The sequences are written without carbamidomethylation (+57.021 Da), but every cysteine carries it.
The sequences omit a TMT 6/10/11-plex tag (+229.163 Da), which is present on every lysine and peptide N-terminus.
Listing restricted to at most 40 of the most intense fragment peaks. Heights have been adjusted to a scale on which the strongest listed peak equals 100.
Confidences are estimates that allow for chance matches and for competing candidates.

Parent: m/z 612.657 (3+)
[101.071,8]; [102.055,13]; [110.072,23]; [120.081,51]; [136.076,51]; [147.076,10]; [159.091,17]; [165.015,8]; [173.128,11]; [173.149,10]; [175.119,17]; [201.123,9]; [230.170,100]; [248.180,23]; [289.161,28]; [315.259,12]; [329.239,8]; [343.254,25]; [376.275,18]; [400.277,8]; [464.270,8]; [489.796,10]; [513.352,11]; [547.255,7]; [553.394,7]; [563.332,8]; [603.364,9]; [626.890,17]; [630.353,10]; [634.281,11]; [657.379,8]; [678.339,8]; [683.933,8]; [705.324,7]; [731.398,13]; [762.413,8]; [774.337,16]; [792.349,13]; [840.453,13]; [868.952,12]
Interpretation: SDDSASISLTLLDNR
Confidence in the match: confident, 99%
Modifications: only the fixed ones; Molecular formula: C73[13C]4H131N20[15N]O30; Bond coverage: 8 of 14; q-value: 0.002; Precursor neutral mass: 1834.949 Da; Order not fixed by the main ion series: S1-D3, I7-L9, L11-D13
Assignments: 175.119 = y1, 230.170 = cleaved tag, 289.161 = y2, 547.255 = b3, 630.353 = y5, 634.281 = b4, 705.324 = b5, 731.398 = y6, 774.337 = b6-H2O, 792.349 = b6

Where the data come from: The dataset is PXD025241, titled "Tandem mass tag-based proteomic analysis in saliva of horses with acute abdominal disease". The sample derives from Equus caballus. Recorded for this sample: material: saliva; mixed conditions: acute abdominal disease and healthy horses with pooled internal standard. The protein sample was treated with trypsin for digestion. Spectra were acquired on Q Exactive Plus.